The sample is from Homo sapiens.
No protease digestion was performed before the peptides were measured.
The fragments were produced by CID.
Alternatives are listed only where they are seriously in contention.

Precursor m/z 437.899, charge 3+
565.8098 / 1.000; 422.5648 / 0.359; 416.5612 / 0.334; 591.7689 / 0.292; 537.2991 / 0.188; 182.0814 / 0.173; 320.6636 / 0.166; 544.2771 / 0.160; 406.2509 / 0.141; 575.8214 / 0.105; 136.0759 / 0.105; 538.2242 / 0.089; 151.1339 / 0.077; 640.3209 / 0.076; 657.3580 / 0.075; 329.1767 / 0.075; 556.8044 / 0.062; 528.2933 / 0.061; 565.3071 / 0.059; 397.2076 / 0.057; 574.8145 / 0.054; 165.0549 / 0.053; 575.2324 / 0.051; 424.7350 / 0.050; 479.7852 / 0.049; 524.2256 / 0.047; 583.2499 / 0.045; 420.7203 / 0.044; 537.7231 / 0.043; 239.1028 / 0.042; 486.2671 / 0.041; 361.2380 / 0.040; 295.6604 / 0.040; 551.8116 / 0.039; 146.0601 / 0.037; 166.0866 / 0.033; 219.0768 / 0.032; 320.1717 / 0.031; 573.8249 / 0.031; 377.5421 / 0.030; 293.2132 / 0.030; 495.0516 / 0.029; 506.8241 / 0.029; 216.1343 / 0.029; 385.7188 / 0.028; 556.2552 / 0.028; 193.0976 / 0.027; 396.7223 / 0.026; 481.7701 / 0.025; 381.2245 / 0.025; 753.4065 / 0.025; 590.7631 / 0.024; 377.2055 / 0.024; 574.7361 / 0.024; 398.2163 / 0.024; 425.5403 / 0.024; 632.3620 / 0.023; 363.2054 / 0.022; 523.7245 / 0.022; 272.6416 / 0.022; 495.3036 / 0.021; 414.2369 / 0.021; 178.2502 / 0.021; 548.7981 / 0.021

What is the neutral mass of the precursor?
Neutral mass = 3 × (m/z − 1.00728) = 1310.675 Da.

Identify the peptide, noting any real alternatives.
YRIKLHFDGY
Estimated confidence: secure
Lower-ranked matches: -

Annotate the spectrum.
Y immonium at 136.08, y1 at 182.08, y2 at 239.10, b2 at 320.17, internal LHF at 398.22, b6 2+ at 406.25, b7 2+ at 479.79, b8-H2O 2+ at 528.29, b8 2+ at 537.30, b9-H2O 2+ at 556.80, b9 2+ at 565.81, y9 2+ at 574.81

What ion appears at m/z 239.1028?
The annotation at m/z 239.1028 is y2, which stands for the last 2 residues (GY), charge 1+.